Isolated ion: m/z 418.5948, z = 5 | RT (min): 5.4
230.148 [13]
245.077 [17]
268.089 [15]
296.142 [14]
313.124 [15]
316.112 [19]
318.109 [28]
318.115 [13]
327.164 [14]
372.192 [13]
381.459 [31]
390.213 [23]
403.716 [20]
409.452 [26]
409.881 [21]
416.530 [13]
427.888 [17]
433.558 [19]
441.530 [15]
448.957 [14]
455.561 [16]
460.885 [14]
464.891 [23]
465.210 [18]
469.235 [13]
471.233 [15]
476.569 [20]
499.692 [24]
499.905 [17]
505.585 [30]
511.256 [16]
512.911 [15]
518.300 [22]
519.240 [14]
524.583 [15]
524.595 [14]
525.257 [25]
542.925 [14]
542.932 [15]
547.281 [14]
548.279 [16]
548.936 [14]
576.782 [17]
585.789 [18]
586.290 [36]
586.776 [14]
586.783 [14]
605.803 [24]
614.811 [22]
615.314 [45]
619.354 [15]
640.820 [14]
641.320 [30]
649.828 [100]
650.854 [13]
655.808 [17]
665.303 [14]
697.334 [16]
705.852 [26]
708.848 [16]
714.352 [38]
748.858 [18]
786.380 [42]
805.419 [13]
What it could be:
1. MADEAGSEAHREGETRNTK (99%)
Modifications: none | Mass error: +4.1 ppm | Bonds covered: 9 of 18 | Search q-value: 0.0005 | Protein: Fibrinogen alpha chain (Fga, E9PV24) | Position in protein: 525-543 | Precursor neutral mass: 2087.938 Da | Residues the ladder does not order: M1-D3, E4-A5, H10-E12, G13-E14, R16-K19
Fragment assignments: [(230.148, "y2-H2O"), (316.112, "internal-ADE"), (318.109, "b3"), (409.881, "y10^3"), (433.558, "y11^3"), (476.569, "y12^3"), (505.585, "y13^3"), (518.300, "y4"), (524.583, "y14^3"), (605.803, "y10-NH3^2"), (619.354, "y5"), (640.820, "y11-H2O^2"), (641.320, "y11-NH3^2"), (649.828, "y11^2"), (705.852, "y12-NH3^2"), (714.352, "y12^2"), (748.858, "y13-H2O^2"), (786.380, "y14^2"), (805.419, "y7")]

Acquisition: Species of origin: Mus musculus. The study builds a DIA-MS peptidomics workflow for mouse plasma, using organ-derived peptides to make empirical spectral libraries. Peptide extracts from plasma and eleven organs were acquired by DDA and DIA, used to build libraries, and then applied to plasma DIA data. Protease treatment was omitted before the peptides were measured. Acquired on timsTOF HT.